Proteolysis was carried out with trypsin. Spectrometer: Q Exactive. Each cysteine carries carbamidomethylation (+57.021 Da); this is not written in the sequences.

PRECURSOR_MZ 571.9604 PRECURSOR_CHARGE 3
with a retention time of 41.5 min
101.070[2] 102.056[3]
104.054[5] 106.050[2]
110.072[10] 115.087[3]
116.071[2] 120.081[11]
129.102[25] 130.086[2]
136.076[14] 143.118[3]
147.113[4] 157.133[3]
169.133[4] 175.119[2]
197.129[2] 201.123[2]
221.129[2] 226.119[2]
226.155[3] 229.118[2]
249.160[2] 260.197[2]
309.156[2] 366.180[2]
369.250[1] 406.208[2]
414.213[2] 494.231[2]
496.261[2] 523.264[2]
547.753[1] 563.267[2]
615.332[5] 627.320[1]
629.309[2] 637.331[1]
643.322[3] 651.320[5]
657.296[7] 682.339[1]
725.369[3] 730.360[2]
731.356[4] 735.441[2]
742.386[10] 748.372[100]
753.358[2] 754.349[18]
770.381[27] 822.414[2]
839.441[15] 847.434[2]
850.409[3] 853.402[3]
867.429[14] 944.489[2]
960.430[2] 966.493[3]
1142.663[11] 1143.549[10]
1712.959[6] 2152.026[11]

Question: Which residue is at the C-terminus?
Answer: Serine (S)

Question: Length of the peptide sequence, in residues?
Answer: The peptide is 14 residues long.

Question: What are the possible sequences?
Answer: YLHENLPVPQRNFS (0.99)

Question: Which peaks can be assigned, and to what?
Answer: y1+ = 106.050, y4+ = 523.264, y5+ = 651.320, y6+ = 748.372, y7+ = 847.434, y8+ = 944.489, b3+ = 414.213, b5+ = 657.296, b6+ = 770.381, b7+ = 867.429, b8+ = 966.493, y6-H2O+ = 730.360, y6-NH3+ = 731.356, y6-NH3++ = 366.180, b6-NH3+ = 753.358, b7-NH3+ = 850.409, a2+ = 249.160, a6+ = 742.386, a7+ = 839.441, int(PV-CO) = 169.133, int(PV) = 197.129, int(PQ) = 226.119, int(LHEN) = 494.231, int(PQRN) = 496.261, immonium Q = 101.070, immonium E = 102.056, immonium H = 110.072, immonium F = 120.081, immonium Y = 136.076

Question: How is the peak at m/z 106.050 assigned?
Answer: The peak at m/z 106.050 belongs to y1+, i.e. the last residue (S), charge 1+.